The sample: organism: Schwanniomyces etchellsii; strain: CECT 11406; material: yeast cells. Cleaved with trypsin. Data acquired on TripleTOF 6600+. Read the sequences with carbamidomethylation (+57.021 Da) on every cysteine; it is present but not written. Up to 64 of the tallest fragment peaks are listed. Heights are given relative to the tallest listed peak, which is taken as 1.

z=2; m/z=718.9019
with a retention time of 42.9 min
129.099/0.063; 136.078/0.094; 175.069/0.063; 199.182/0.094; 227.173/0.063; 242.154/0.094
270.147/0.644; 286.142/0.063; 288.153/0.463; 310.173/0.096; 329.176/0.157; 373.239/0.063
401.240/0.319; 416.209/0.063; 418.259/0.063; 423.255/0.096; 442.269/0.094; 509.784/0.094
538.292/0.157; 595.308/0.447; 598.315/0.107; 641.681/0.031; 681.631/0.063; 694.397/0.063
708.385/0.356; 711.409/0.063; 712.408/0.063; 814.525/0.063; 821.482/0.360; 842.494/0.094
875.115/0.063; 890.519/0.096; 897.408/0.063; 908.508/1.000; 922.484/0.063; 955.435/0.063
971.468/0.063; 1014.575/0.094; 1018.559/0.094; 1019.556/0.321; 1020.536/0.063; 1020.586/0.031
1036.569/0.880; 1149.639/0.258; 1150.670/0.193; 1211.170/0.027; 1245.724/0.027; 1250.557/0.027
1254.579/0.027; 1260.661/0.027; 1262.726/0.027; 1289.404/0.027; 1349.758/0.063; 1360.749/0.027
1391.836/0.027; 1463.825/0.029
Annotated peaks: 310.173 = y2 +YK, 423.255 = y3 +L, 538.292 = y4 +D, 595.308 = y5 +G, 708.385 = y6 +L, 821.482 = y7 +I, 908.508 = y8 +S, 1036.569 = y9 +Q, 1149.639 = y10 +L, 1262.726 = y11 +L, 1349.758 = y12 +S, 175.069 = b2 +SS, 288.153 = b3 +L, 401.240 = b4 +L, 842.494 = b8, 1018.559 = y9-H2O, 1019.556 = y9-NH3, 509.784 = y9-H2O++, 1245.724 = y11-NH3, 270.147 = b3-H2O, 598.315 = b6-H2O, 711.409 = b7-H2O, 227.173 = LL internal, 136.078 = imm(Y)
Interpretation: SSLLQSILGDLYK - confident
Modifications: none | Theoretical neutral mass: 1435.7922 Da | Cleavages seen: 11 of 12 | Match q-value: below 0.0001 | Measured neutral mass: 1435.789 Da | Order not fixed by the main ion series: Y12-K13